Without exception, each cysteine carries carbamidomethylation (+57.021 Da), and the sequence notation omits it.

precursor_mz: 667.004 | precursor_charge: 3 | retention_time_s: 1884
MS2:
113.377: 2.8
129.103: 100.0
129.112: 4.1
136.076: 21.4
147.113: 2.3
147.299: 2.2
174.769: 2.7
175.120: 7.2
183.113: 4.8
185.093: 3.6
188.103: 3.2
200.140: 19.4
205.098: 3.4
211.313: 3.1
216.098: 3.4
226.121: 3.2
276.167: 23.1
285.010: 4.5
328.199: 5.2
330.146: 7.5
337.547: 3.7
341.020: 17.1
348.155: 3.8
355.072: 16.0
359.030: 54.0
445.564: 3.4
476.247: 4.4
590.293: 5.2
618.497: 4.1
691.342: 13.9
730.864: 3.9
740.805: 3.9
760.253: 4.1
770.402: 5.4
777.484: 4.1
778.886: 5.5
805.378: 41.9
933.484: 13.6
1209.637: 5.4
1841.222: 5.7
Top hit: AKQDPSYYLKNTNAETR
P(correct): 99%
PTMs: none
Molecular formula: C86H135N25O30
Theoretical neutral mass: 1997.9807 Da
Intensity explained: 41%
Bond coverage: 11 of 16
Protein: RING-type E3 ubiquitin-protein ligase PPIL2 (PPIL2, Q13356)
Position in protein: 189-205
Organism: Homo sapiens
Residues the ladder does not order: A1-K2, P5-Y7, Y8-L9, A14-E15
Labelled peaks:
136.076: immonium Y
175.120: y1
183.113: b2-NH3
200.140: b2
276.167: y2
328.199: b3
330.146: int. PSY-H2O
348.155: int. PSY
476.247: y4
590.293: y5
691.342: y6
778.886: y13(2+)
805.378: y7
933.484: y8
1209.637: y10

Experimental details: In terms of species, the sample is from Homo sapiens. Protein digestion was performed with trypsin. Ion dissociation was performed by HCD.